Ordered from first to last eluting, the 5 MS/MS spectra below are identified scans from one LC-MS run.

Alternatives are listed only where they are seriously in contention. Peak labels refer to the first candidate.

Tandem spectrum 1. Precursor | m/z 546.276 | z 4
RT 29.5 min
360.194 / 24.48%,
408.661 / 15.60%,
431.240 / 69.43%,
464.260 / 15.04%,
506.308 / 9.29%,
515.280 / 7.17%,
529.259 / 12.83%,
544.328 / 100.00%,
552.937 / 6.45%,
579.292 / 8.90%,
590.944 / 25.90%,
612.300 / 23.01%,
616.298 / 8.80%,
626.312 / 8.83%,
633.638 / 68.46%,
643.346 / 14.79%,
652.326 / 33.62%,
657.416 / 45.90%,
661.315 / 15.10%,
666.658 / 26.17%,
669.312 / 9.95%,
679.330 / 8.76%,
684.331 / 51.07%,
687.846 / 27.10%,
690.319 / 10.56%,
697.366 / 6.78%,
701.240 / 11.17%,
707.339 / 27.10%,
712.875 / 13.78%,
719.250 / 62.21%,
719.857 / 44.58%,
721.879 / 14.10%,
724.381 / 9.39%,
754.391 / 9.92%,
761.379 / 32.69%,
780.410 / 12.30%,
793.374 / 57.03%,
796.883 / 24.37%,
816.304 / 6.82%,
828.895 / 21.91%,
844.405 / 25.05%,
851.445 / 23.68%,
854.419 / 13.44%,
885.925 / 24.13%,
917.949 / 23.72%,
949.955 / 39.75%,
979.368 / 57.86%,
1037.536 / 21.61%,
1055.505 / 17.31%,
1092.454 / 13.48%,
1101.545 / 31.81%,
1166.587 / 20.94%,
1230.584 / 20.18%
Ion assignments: 464.260 is y4, 579.292 is y5 +D, 707.339 is y6 +Q, 844.405 is y7 +H, 1101.545 is y10 +SGI, 1230.584 is y11 +E, 684.331 is y12++ +H, 719.857 is y13++ +A, 793.374 is y14++ +F, 529.259 is y14+++, 828.895 is y15++ +A, 552.937 is y15+++, 885.925 is y16++ +N, 590.944 is y16+++, 949.955 is y18++ +GA, 633.638 is y18+++, 666.658 is y19+++ +V, 679.330 is b20+++, 643.346 is y6-CH4SO, 690.319 is y6-NH3, 780.410 is y7-CH4SO, 1166.587 is y11-CH4SO, 652.326 is y12-CH4SO++, 687.846 is y13-CH4SO++, 761.379 is y14-CH4SO++, 917.949 is y18-CH4SO++
Proposed peptide: AIVGANAFAHESGIHQDGM(+15.99)LK (firm)

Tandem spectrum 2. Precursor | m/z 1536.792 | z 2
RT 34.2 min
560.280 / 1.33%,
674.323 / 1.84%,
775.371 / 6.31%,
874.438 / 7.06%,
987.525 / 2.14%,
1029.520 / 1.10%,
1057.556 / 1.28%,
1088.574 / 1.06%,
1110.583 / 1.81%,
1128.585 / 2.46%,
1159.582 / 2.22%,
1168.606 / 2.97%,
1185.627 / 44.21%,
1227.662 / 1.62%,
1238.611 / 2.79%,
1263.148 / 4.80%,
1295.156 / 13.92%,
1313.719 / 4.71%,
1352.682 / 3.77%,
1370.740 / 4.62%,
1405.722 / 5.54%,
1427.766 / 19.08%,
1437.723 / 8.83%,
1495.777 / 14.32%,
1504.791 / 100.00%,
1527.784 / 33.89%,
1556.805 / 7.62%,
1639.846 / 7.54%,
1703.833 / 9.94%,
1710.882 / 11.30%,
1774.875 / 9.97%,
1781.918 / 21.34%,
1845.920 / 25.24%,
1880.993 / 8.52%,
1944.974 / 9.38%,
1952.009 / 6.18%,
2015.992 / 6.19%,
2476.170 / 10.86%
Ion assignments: 560.280 is y5, 674.323 is y6 +N, 775.371 is y7 +T, 874.438 is y8 +V, 987.525 is y9 +I, 1088.574 is y10 +T, 1185.627 is y11 +P, 1313.719 is y12 +K, 1370.740 is y13 +G, 1427.766 is y14 +G, 1556.805 is y15 +E, 1703.833 is y16 +M(+15.99), 1774.875 is y17 +A, 1845.920 is y18 +A, 1944.974 is y19 +V, 1159.582 is y23++, 1238.611 is y25++ +GT, 1295.156 is y26++ +L, 1352.682 is y27++ +D, 1437.723 is y29++ +GI, 1057.556 is b11, 1128.585 is b12 +A, 1227.662 is b13 +V, 1168.606 is y11-NH3, 1639.846 is y16-CH4SO, 1710.882 is y17-CH4SO, 1781.918 is y18-CH4SO, 1880.993 is y19-CH4SO, 1263.148 is y26-CH4SO++, 1405.722 is y29-CH4SO++, 1110.583 is b12-H2O, 1504.791 is prec-CH4SO++, 1527.784 is prec-H2O++
Proposed peptide: VVGIDLGTTNSAVAAM(+15.99)EGGKPTIVTNAEGQR (firm)

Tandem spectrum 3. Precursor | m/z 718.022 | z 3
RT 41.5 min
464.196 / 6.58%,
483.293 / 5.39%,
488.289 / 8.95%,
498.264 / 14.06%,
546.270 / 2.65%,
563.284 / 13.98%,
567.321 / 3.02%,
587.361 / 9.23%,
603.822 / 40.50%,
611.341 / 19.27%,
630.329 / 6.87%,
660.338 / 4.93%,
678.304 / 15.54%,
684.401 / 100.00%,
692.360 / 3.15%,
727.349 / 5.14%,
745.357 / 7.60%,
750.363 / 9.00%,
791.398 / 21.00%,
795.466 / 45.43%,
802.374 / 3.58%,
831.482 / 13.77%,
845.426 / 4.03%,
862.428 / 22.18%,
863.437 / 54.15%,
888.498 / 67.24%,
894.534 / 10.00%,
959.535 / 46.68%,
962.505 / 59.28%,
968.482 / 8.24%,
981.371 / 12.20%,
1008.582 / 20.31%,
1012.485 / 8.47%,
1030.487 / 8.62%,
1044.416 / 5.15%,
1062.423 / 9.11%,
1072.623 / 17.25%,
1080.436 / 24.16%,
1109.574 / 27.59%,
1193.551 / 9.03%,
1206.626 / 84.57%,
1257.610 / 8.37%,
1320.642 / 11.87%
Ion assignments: 488.289 is y4, 587.361 is y5 +V, 684.401 is y6 +P, 831.482 is y7 +F, 888.498 is y8 +G, 959.535 is y9 +A, 1072.623 is y10 +L, 862.428 is y16++, 981.371 is b9, 1080.436 is b10 +V, 1062.423 is b10-H2O
Proposed peptide: GLEEC(+57.02)M(+15.99)STGVLAGFPVVDVR (good)

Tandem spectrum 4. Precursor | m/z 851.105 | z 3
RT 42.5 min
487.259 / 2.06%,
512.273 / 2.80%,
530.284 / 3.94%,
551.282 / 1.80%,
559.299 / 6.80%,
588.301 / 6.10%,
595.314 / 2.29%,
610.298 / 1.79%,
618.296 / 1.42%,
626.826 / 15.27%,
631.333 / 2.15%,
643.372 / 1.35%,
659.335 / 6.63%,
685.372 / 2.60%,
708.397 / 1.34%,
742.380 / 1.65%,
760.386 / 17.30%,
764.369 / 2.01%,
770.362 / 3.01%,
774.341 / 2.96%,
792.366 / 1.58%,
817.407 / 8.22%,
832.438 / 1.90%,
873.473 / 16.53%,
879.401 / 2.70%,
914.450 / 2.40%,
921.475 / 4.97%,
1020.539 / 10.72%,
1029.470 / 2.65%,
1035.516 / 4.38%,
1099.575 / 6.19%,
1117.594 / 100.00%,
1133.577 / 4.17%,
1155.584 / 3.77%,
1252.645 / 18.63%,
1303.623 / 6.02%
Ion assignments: 487.259 is y5, 588.301 is y6 +T, 659.335 is y7 +A, 760.386 is y8 +T, 873.473 is y9 +I, 1020.539 is y10 +F, 1117.594 is y11 +P, 559.299 is y11++, 530.284 is b5, 643.372 is b6 +L, 742.380 is y8-H2O, 1099.575 is y11-H2O, 512.273 is b5-H2O, 1303.623 is b12-H2O
Proposed peptide: IELSSLTQTNM(+15.99)SLPFITATADGPK (good)

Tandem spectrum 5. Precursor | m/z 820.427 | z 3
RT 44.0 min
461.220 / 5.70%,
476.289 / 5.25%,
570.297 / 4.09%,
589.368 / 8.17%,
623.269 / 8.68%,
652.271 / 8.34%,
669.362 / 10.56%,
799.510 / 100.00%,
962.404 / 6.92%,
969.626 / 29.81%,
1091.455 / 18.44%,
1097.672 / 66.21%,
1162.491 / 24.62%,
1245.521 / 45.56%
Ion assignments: 476.289 is y4, 589.368 is y5 +I, 799.510 is y7 +PI, 969.626 is y9 +GL, 1097.672 is y11 +GA, 652.271 is b5, 962.404 is b7 +FY, 1091.455 is b8 +E, 1162.491 is b9 +A, 1245.521 is b10-H2O, 623.269 is b10-H2O++
Proposed peptide: SYTHYFYEATVGAGLPIISTLR (good)

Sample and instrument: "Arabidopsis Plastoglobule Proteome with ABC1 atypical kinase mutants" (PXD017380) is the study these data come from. Biological source: Arabidopsis thaliana. Protease for the digest: trypsin. These spectra were measured on Q Exactive.